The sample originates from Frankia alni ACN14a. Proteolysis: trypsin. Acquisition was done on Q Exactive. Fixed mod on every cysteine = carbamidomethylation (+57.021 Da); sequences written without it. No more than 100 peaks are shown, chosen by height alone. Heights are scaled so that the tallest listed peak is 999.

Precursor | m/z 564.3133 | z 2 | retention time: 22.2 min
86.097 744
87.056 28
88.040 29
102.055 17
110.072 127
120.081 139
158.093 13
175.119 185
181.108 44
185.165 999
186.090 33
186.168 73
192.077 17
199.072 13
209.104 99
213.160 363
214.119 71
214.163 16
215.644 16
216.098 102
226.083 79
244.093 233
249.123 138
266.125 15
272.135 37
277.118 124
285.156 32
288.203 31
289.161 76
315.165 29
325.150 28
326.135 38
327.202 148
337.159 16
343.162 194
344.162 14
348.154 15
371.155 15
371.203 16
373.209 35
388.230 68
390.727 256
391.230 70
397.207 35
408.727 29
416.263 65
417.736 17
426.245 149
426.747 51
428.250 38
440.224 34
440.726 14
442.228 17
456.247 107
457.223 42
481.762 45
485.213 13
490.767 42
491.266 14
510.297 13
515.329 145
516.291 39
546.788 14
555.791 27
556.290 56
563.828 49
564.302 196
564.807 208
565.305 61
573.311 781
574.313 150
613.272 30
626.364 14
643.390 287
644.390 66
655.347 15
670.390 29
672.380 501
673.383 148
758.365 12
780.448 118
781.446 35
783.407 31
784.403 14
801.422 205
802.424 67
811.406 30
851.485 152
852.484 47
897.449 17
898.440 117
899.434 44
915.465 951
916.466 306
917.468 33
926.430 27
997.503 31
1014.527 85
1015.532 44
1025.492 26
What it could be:
1. IVNEVGQVNR: 0.99
Modified residues: none; Elemental formula: C47H82N16O16; Error: +2.3 ppm; Bond coverage: 9 of 9; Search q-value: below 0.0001; Source protein: GMP synthase [glutamine-hydrolyzing] (guaA, Q0RRK6); Protein positions: 537-546; Precursor neutral mass: 1126.612 Da
Assignments: [(185.165, "a2"), (915.465, "y8"), (573.311, "y5"), (86.097, "imm L/I"), (672.380, "y6"), (213.160, "b2"), (916.466, "y8 M+1"), (244.093, "internal-NE"), (801.422, "y7"), (343.162, "internal-VNE"), (175.119, "y1"), (574.313, "y5 M+1"), (673.383, "y6 M+1"), (327.202, "b3"), (898.440, "y8-NH3"), (456.247, "b4"), (216.098, "internal-NE-CO"), (1014.527, "y9"), (226.083, "internal-NE-H2O"), (289.161, "y2"), (186.168, "a2 M+1"), (214.119, "internal-VN"), (388.230, "y3"), (802.424, "y7 M+1"), (1015.532, "y9 M+1"), (516.291, "y4"), (428.250, "a4"), (272.135, "y2-NH3"), (186.090, "internal-GQ"), (917.468, "y8 M+2"), (285.156, "internal-VGQ"), (783.407, "y7-H2O"), (997.503, "y9-NH3"), (325.150, "internal-VNE-H2O"), (87.056, "imm N"), (102.055, "imm E"), (442.228, "internal-VNEV"), (897.449, "y8-H2O"), (371.203, "y3-NH3"), (214.163, "b2 M+1"), (655.347, "y6-NH3"), (344.162, "internal-VNE M+1"), (158.093, "y1-NH3")]
Further peaks fit a co-eluting peptide: FEAHQVQIR, charge 2, m/z 564.30; its peaks: b2 277.118, y2 288.203, b3 348.154, y3 416.263, b4 485.213, y4 515.329, b5 613.272, y5 643.390, y6 780.448, y7 851.485